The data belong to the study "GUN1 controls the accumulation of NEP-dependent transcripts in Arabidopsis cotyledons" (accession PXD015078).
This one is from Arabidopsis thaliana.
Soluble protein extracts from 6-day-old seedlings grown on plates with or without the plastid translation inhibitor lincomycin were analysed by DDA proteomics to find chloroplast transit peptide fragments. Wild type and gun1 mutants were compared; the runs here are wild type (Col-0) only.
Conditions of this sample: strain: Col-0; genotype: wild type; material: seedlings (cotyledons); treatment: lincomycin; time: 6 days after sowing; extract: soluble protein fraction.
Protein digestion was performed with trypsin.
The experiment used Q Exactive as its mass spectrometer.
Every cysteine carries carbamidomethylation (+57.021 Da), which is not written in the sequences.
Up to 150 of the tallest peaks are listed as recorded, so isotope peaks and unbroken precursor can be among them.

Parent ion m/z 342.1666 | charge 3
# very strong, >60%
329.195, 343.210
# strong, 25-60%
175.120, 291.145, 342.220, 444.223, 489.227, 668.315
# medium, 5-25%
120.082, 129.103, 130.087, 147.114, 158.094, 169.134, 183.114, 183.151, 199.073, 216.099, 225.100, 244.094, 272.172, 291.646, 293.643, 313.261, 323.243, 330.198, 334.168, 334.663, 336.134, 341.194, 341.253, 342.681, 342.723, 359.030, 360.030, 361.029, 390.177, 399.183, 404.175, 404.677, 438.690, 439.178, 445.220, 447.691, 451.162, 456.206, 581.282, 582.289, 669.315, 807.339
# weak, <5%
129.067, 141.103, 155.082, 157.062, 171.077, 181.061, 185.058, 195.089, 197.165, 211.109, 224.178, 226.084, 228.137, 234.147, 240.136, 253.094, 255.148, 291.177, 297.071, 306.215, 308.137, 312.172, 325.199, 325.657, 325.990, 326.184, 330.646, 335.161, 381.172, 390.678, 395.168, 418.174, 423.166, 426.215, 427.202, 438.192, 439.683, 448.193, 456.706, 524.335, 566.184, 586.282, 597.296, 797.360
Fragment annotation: 175.120 = y1+ | 272.172 = y2+ | 329.195 = y3+ | 444.223 = y4+ | 581.282 = y5+ | 291.145 = y5++ | 668.315 = y6+ | 334.663 = y6++ | 797.360 = y7+ | 399.183 = y7++ | 456.206 = y8++ | 228.137 = b2+ | 158.094 = y1-NH3+ | 255.148 = y2-NH3+ | 312.172 = y3-NH3+ | 426.215 = y4-H2O+ | 325.657 = y6-H2O++ | 390.177 = y7-H2O++ | 447.691 = y8-NH3++ | 211.109 = b2-NH3+ | 155.082 = int(GP) | 216.099 = int(NE-CO) | 225.100 = int(SH) | 226.084 = int(NE-H2O) | 244.094 = int(NE) | 253.094 = int(HD) | 291.646 = y5++ iso1 | 330.198 = y3+ iso1 | 335.161 = y6++ iso1 | 390.678 = y7-H2O++ iso1 | 448.193 = y8-NH3++ iso1 | 456.706 = y8++ iso1 | 582.289 = y5+ iso1 | 669.315 = y6+ iso1
Candidates:
1. LNESHDGPR | 99%
PTMs: none; Chemical formula: C41H65N15O16; Calculated monoisotopic mass: 1023.4734 Da; Precursor mass error: +4.5 ppm; Bonds covered: 8 of 8; Neutral mass: 1023.478 Da; Stretches of unproven order: none